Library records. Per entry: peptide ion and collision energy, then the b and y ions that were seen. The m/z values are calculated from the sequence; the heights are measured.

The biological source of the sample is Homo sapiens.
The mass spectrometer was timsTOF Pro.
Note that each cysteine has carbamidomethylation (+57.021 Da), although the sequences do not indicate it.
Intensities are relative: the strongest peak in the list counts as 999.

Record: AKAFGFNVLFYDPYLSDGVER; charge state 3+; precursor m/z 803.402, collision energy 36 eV
mass=368.692, height=714 b(7)(2+);
mass=460.251, height=238 y(4);
mass=474.769, height=462 b(9)(2+);
mass=475.266, height=455 b(5);
mass=518.259, height=999 y(9)(2+);
mass=548.303, height=598 b(10)(2+);
mass=575.278, height=442 y(5);
mass=575.772, height=455 y(10)(2+);
mass=622.335, height=679 b(6);
mass=662.310, height=843 y(6);
mass=687.348, height=523 b(12)(2+);
mass=736.378, height=170 b(7);
mass=775.394, height=279 y(7);
mass=835.446, height=387 b(8);
mass=938.458, height=965 y(8);
mass=948.530, height=170 b(9);
mass=1035.510, height=374 y(9);
mass=1095.599, height=360 b(10);
mass=1150.537, height=442 y(10);
mass=1313.601, height=435 y(11);
mass=1373.689, height=401 b(12)

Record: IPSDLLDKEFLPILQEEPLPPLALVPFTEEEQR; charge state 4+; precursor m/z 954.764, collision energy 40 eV
mass=432.220, height=386 y(3);
mass=518.241, height=700 y(8)(2+);
mass=526.287, height=355 b(5);
mass=567.775, height=536 y(9)(2+);
mass=690.305, height=572 y(5);
mass=741.416, height=324 b(13)(2+);
mass=754.398, height=412 b(7);
mass=791.353, height=489 y(6);
mass=797.958, height=999 b(14)(2+);
mass=813.430, height=458 y(14)(2+);
mass=861.987, height=335 b(15)(2+);
mass=918.499, height=355 y(16)(2+);
mass=926.509, height=443 b(16)(2+);
mass=991.030, height=675 b(17)(2+);
mass=1035.474, height=654 y(8);
mass=1096.099, height=556 b(19)(2+);
mass=1134.543, height=376 y(9);
mass=1247.627, height=438 y(10);
mass=1271.688, height=355 b(11);
mass=1341.754, height=201 b(24)(2+)

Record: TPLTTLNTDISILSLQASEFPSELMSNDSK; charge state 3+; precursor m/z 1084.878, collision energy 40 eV
mass=234.145, height=411 y(2);
mass=627.787, height=980 y(11)(2+);
mass=681.287, height=764 y(6);
mass=741.414, height=627 b(7);
mass=842.462, height=852 b(8);
mass=891.914, height=999 y(16)(2+);
mass=923.414, height=353 y(8);
mass=1107.499, height=137 y(10);
mass=1254.567, height=715 y(11);
mass=1256.610, height=215 y(23)(2+);
mass=1270.689, height=636 b(12);
mass=1383.610, height=548 y(12);
mass=1383.773, height=225 b(13)

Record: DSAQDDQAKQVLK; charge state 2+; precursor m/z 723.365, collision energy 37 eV
mass=260.197, height=999 y(2);
mass=274.103, height=886 b(3);
mass=359.265, height=383 y(3);
mass=487.324, height=346 y(4);
mass=517.189, height=579 b(5);
mass=615.419, height=556 y(5);
mass=632.216, height=623 b(6);
mass=686.456, height=195 y(6);
mass=760.274, height=173 b(7);
mass=1044.568, height=548 y(9);
mass=1172.627, height=330 y(10);
mass=1186.533, height=278 b(11)

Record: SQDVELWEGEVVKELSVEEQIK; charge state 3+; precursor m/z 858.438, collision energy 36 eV
mass=331.125, height=172 b(3);
mass=430.193, height=660 b(4);
mass=559.236, height=392 b(5);
mass=672.320, height=327 b(6);
mass=745.409, height=571 y(6);
mass=793.935, height=428 y(14)(2+);
mass=814.894, height=375 b(14)(2+);
mass=832.441, height=999 y(7);
mass=858.457, height=672 y(15)(2+);
mass=945.525, height=220 y(8);
mass=951.496, height=476 y(16)(2+);
mass=1008.038, height=369 y(17)(2+);
mass=1072.560, height=399 y(18)(2+);
mass=1074.568, height=428 y(9);
mass=1122.094, height=387 y(19)(2+);
mass=1179.607, height=333 y(20)(2+);
mass=1301.731, height=274 y(11)

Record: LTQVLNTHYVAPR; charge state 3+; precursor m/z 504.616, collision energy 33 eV
mass=343.209, height=731 y(3);
mass=442.266, height=999 b(4);
mass=442.277, height=767 y(4);
mass=479.249, height=955 y(8)(2+);
mass=535.785, height=847 b(9)(2+);
mass=605.341, height=455 y(5);
mass=742.399, height=856 y(6);
mass=843.447, height=580 y(7);
mass=957.490, height=696 y(8);
mass=1070.563, height=606 b(9);
mass=1070.574, height=294 y(9)